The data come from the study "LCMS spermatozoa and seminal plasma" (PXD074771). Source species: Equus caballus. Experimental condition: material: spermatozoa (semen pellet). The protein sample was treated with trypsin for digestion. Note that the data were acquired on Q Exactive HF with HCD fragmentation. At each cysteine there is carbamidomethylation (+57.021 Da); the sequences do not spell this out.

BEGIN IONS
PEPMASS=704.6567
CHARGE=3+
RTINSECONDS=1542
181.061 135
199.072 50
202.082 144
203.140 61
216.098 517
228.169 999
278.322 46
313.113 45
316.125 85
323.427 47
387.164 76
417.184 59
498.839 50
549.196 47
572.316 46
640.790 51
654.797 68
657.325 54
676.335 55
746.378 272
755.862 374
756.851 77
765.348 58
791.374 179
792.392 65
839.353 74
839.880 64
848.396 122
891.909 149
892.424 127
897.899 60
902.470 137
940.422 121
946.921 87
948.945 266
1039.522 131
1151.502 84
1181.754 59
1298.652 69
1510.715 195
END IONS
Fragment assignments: {"199.07": "b2-NH3+", "202.08": "int. NS", "203.14": "y2+", "216.10": "b2+", "313.11": "b3-NH3+", "316.13": "int. NSN", "387.16": "int. NSNA", "657.33": "int. PPEGYL", "746.38": "y7+", "755.86": "y13++", "765.35": "int. PDCVHR", "791.37": "y14++", "839.88": "y15-NH3++", "848.40": "y15++", "891.91": "y16++", "902.47": "y8+", "940.42": "y17-NH3++", "946.92": "b17-NH3++", "948.95": "y17++", "1039.52": "y9+", "1298.65": "y11+", "1510.72": "y13+"}
Leading candidate: SQNSNAPDCVHRPPEGYLA, 99%
Formula: C88H134N28O31S | Precursor mass error: -0.4 ppm | Intensity explained: 60% | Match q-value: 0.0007 | Protein match: Lactotransferrin (LTF, O77811) | Residues: 423-441 | Protein's organism: Equus caballus | Observed mass: 2110.948 Da | Peptide ends: one end was not made by the enzyme